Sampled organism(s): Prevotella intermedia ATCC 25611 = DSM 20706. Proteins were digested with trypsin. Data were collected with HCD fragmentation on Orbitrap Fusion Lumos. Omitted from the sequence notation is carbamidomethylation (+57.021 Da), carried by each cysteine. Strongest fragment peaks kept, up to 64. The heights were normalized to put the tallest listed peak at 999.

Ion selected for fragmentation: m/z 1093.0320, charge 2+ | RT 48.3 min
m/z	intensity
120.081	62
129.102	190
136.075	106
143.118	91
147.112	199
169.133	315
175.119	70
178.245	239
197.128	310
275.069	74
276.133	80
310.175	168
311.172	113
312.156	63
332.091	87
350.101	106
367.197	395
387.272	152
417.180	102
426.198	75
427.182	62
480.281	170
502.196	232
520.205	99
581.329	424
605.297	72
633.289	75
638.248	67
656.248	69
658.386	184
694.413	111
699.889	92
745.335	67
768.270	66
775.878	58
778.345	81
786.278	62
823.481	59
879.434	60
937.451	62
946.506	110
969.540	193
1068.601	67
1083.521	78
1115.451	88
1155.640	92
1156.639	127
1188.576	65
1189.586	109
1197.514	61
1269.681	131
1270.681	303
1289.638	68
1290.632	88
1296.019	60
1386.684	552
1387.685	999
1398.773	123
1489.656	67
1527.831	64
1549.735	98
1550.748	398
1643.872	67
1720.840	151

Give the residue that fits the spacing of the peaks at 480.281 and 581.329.
The gap is 101.048, which matches threonine (T), residue mass 101.048.

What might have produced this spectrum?
VVDDDDEKNSVFQITLGYK [0.99]

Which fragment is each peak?
* 147.112 = y(1)
* 310.175 = y(2)
* 367.197 = y(3)
* 480.281 = y(4)
* 581.329 = y(5)
* 694.413 = y(6)
* 969.540 = y(8)
* 1068.601 = y(9)
* 1155.640 = y(10)
* 1269.681 = y(11)
* 129.102 = y(1)-H2O
* 120.081 = Imm-F
* 136.075 = Imm-Y
* 1156.639 = y(10) isotope

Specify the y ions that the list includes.
y1, y2, y3, y4, y5, y6, y8, y9, y10 and y11.

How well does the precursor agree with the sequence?
The expected m/z is 1093.0366, making the error -4.2 ppm.

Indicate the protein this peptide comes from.
Outer membrane protein beta-barrel domain-containing protein (CTM50_04110, A0A2D3NC90), residues 179 to 197; number of other genes with the same peptide: 1.

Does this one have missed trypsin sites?
The peptide has 1, after K8.